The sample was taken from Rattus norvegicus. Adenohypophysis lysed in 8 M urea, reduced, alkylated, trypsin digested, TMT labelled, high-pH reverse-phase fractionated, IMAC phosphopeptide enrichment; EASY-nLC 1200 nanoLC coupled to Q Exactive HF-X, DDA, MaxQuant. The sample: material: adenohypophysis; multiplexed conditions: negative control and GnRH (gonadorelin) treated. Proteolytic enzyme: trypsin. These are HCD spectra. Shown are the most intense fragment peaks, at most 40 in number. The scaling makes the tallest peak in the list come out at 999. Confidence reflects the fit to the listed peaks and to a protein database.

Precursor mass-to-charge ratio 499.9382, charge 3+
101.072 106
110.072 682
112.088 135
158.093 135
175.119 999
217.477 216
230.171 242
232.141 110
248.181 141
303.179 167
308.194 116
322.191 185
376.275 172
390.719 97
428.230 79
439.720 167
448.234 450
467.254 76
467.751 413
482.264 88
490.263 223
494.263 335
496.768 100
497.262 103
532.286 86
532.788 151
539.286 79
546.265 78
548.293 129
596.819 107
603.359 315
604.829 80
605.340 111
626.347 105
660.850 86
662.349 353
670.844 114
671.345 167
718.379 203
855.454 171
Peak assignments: 175.119 y1, 490.263 y4, 718.379 y6, 322.191 b3++, 390.719 b4++, 448.234 b5++, 548.293 b7++, 604.829 b8++, 662.349 b9++, 158.093 y1-NH3, 626.347 b3-NH3, 439.720 b5-NH3++, 539.286 b7-H2O++, 494.263 precursor-NH3+++, 101.072 immonium Q, 110.072 immonium H, 112.088 immonium R-NH3, 230.171 whole tag
Candidate peptides:
- [+229.1629]-RQEHDISLDR: 99%
Modified residues: a TMT 6/10/11-plex tag on the N-terminus
Elemental formula: C59[13C]4H105N20[15N]O21
Theoretical neutral mass: 1496.7898 Da
Precursor error: +2.0 ppm
Matched intensity: 60%
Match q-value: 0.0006
Neutral mass: 1496.793 Da
Order taken from the database: R1-E3